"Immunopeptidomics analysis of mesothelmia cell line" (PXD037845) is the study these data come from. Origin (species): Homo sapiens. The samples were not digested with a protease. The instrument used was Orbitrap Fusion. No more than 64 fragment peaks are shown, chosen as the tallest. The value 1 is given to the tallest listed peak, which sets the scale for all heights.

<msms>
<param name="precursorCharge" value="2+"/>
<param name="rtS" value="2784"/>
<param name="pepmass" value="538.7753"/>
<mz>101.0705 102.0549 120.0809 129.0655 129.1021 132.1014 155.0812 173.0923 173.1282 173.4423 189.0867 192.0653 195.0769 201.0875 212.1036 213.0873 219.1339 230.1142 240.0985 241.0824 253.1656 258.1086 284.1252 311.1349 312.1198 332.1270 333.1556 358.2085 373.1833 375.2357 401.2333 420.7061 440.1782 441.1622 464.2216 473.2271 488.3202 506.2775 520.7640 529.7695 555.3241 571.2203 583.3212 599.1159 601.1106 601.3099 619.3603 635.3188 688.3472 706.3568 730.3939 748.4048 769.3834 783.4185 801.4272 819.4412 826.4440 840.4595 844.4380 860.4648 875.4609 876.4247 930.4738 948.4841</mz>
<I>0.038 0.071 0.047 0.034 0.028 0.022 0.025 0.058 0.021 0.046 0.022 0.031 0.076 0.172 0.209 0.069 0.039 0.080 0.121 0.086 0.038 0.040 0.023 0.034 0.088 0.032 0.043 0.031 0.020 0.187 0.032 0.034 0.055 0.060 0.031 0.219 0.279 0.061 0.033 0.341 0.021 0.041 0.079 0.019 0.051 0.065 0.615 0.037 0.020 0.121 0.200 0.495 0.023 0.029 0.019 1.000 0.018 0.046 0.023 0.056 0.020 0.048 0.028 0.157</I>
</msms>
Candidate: QEAEMLRSI
Reliability: 99%
Modified residues: none | Chemical formula: C44H77N13O16S | Monoisotopic mass: 1075.5332 Da | Residues whose order the peaks leave open: none
Assigned peaks:
y(1)+ 132.1014
y(2)+ 219.1339
y(3)+ 375.2357
y(4)+ 488.3202
y(5)+ 619.3603
y(6)+ 748.4048
y(7)+ 819.4412
y(8)+ 948.4841
b(2)+ 258.1086
b(8)++ 473.2271
y(3)-NH3+ 358.2085
y(6)-H2O+ 730.3939
y(7)-H2O+ 801.4272
y(8)-H2O+ 930.4738
b(2)-H2O+ 240.0985
b(2)-NH3+ 241.0824
b(3)-H2O+ 311.1349
b(3)-NH3+ 312.1198
b(4)-H2O+ 440.1782
b(4)-NH3+ 441.1622
b(5)-H2O+ 571.2203
b(7)-H2O++ 420.7061
b(8)-H2O++ 464.2216
a(1)+ 101.0705
a(2)+ 230.1142
p-H2O++ 529.7695
int(EA-CO) 173.0923
int(EA) 201.0875
int(AEM) 332.1270
int(MLR) 401.2333
E immonium 102.0549